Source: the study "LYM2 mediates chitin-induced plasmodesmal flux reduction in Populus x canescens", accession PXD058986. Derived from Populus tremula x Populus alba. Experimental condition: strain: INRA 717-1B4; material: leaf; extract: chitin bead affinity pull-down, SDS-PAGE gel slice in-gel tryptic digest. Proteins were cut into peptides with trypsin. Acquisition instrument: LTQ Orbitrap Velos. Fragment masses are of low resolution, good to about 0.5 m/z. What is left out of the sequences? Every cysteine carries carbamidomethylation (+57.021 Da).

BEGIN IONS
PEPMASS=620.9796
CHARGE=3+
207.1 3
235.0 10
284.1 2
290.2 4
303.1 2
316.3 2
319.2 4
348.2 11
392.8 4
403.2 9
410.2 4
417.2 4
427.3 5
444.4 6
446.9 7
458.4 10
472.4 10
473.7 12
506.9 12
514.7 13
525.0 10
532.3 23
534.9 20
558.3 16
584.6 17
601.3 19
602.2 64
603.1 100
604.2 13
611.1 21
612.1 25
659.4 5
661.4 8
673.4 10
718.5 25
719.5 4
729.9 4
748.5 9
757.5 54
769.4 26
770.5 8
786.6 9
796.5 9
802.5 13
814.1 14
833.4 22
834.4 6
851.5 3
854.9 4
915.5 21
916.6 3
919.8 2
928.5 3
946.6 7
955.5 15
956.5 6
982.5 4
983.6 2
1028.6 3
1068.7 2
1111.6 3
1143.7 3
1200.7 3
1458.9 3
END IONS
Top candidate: AYIPVEEILDGEEIDR - 99%
Modified residues: none | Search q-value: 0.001 | Measured neutral mass: 1859.917 Da | Order taken from the database: A1-Y2, P4-V5, D15-R16
Peak labels: y13++ at 757.5, y6 at 718.5, y4 at 532.3, y7 at 833.4, b8 at 915.5, b11++ at 601.3, y14++ at 814.1, b7 at 802.5, b9++ at 514.7, y8++ at 473.7, b3 at 348.2, b8++ at 458.4, b2 at 235.0, b6 at 673.4, y3 at 403.2, b14++ at 786.6, y13-H2O++ at 748.5, y5 at 661.4, y8 at 946.6, y7 iso1 at 834.4, y11++ at 659.4, b4-H2O at 427.3, y2 at 290.2, y7++ at 417.2, b13++ at 729.9, y6 iso1 at 719.5, y8-H2O at 928.5, b13 at 1458.9, b8 iso1 at 916.6, a2 at 207.1, b11 at 1200.7, b10 at 1143.7, b9 at 1028.6